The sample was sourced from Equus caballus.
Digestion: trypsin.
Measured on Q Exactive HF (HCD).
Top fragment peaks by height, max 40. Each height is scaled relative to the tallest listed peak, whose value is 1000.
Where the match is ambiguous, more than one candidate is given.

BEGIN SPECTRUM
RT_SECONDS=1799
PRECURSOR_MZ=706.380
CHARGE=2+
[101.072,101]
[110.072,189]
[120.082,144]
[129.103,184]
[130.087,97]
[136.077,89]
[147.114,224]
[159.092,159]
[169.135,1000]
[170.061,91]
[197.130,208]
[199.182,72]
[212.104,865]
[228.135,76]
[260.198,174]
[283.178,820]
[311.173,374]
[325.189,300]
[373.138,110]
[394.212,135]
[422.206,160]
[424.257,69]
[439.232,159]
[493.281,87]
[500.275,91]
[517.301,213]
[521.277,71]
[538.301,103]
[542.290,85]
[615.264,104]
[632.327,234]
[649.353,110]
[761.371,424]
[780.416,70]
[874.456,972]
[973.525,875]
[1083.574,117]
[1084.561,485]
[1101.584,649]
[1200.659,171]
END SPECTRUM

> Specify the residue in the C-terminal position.
The residue is lysine (K).

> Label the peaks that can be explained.
y(1) 147.114 | y(2) 260.198 | y(4) 517.301 | y(5) 632.327 | y(6) 761.371 | y(7) 874.456 | y(8) 973.525 | y(9) 1101.584 | y(10) 1200.659 | y(11)^2 649.353 | b(3) 212.104 | b(4) 311.173 | b(5) 439.232 | b(6) 538.301 | y(1)-H2O 129.103 | y(1)-NH3 130.087 | y(4)-NH3 500.275 | y(9)-H2O 1083.574 | y(9)-NH3 1084.561 | y(9)-H2O^2 542.290 | b(5)-NH3 422.206 | b(6)-NH3 521.277 | a(4) 283.178 | internal-PV-CO 169.135 | internal-PV 197.130 | internal-VQ 228.135 | internal-PVQ 325.189 | internal-EDQ 373.138 | internal-PVQV 424.257 | Q immonium 101.072

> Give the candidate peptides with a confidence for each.
GGPVQVLEDQELK
Confidence in the match: 99%

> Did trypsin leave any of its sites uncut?
Count: 0.

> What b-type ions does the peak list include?
b3, b4, b5 and b6.

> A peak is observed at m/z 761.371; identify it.
mz=761.371; ion=y(6); description=the last 6 residues (EDQELK), charge 1+